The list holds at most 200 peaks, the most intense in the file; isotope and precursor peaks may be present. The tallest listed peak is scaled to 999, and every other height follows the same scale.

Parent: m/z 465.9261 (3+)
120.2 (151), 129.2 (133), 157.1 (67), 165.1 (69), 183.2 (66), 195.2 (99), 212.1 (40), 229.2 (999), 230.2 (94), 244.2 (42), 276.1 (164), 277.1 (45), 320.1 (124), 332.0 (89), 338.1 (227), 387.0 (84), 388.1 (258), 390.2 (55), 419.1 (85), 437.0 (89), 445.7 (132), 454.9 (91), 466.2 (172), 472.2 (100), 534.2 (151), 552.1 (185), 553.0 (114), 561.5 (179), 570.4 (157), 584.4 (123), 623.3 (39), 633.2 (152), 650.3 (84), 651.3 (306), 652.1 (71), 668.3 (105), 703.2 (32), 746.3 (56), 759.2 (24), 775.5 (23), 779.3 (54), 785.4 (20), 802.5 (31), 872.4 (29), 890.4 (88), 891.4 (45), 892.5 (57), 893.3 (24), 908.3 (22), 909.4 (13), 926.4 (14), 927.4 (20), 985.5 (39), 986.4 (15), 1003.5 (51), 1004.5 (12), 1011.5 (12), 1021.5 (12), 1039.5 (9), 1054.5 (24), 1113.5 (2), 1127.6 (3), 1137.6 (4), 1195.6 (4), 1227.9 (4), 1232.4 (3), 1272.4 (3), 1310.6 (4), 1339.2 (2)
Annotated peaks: 120.2 [Imm-F]; 229.2 [y2]; 320.1 [b3-H2O]; 338.1 [b3]; 419.1 [b4-H2O]; 437.0 [b4]; 454.9 [b8-H2O^2+]; 534.2 [b5-H2O]; 552.1 [b5]; 584.4 [b10^2+]; 633.2 [b11^2+ or b6-H2O]; 651.3 [b6]; 652.1 [b6 13C]; 779.3 [b7]; 908.3 [b8-H2O]; 909.4 [b8-H2O 13C]; 926.4 [b8]; 1054.5 [b9]; 1195.6 [y10]
Rank 1: EAHVDVKFQLPI
Assignment confidence: 0.99
Other contenders: -
Modified residues: none | Monoisotopic mass: 1394.7558 Da | Precursor mass error: +0.5 ppm | Share of listed intensity explained: 49% | Bonds covered: 9 of 11 | Source protein: Succinate--CoA ligase [ADP-forming] subunit beta, mitochondrial (Sucla2, Q9Z2I9) | Protein's organism: Mus musculus | Neutral mass: 1394.756 Da | Order not fixed by the main ion series: E1-A2, P11-I12

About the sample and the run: The sample was taken from Mus musculus. Conditions of this sample: strain: Swiss; material: brain synaptic membrane fraction; time: postnatal day 15; extract: co-immunoprecipitation, on-bead tryptic digest. Peptides were produced with trypsin as the protease. Instrument: Orbitrap Fusion (fragmentation by HCD). The fragment scans are low resolution (about ±0.5 m/z).